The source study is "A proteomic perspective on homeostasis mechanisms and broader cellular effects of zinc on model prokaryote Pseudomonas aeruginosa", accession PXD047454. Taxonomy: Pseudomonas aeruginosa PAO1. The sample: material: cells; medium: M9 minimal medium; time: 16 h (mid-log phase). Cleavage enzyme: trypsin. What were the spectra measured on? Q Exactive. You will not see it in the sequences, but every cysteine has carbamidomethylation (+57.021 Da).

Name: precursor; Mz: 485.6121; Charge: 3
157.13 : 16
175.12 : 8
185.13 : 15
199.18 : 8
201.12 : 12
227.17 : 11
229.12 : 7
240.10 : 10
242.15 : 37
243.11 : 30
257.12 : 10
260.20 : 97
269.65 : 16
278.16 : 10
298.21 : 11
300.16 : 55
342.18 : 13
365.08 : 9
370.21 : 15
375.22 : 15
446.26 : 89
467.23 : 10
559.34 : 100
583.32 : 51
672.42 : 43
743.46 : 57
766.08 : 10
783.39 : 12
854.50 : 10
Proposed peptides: {"LQQNVEALLADLK": "99%"}
Modifications: none
Elemental formula: C64H111N17O21
Theoretical neutral mass: 1453.8140 Da
Error: +0.3 ppm
From protein: Large ribosomal subunit protein uL1 (rplA, Q9HWC6)
Position in protein: 185-197
Protein's organism: Pseudomonas aeruginosa
Neutral mass: 1453.814 Da
Residues whose order the peaks leave open: L1-Q2, N4-V5, L12-K13
Peak identities:
260.20 → y2
375.22 → y3
446.26 → y4
559.34 → y5
672.42 → y6
743.46 → y7
242.15 → b2
370.21 → b3
583.32 → b5
783.39 → b7
854.50 → y8-H2O
467.23 → b4-NH3
157.13 → int. AL-CO
185.13 → int. AL
199.18 → int. LL-CO
201.12 → int. VE-CO
227.17 → int. LL
229.12 → int. VE
243.11 → int. QN
257.12 → int. QQ
298.21 → int. ALL
300.16 → int. VEA
342.18 → int. QNV